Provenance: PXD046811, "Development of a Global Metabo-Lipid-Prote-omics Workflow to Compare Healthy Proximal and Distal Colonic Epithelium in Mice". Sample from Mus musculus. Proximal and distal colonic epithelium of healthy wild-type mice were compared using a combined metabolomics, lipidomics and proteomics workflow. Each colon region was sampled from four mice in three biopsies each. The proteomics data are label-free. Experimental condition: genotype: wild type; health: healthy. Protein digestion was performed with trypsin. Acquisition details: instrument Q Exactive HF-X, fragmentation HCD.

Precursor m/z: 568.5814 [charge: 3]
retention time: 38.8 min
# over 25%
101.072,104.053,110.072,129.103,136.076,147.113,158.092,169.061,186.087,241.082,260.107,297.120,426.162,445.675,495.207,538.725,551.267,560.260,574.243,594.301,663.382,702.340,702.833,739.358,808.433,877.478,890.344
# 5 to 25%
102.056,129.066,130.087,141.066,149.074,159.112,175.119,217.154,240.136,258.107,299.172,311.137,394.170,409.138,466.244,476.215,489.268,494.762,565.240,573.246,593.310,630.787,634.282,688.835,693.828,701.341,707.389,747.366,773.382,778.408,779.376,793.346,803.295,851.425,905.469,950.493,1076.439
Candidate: EGQELASVSDDHTC[Carbamidomethyl]R [0.99]
PTMs: carbamidomethylation on C14
Elemental formula: C66H106N22O29S
Error: +0.4 ppm
Intensity explained: 36%
Organism: Mus musculus
Precursor neutral mass: 1702.722 Da
Order not fixed by the main ion series: E1-E4, S9-D11, H12-C14
Peak identities:
| m/z | ion |
|---|---|
| 175.12 | y1+ |
| 573.25 | y4+ |
| 890.34 | y7+ |
| 445.68 | y7++ |
| 495.21 | y8++ |
| 1076.44 | y9+ |
| 538.73 | y9++ |
| 574.24 | y10++ |
| 630.79 | y11++ |
| 158.09 | y1-NH3+ |
| 565.24 | y10-H2O++ |
| 169.06 | b2-H2O+ |
| 297.12 | b3-H2O+ |
| 426.16 | b4-H2O+ |
| 102.06 | a1+ |
| 101.07 | Imm-Q |
| 110.07 | Imm-H |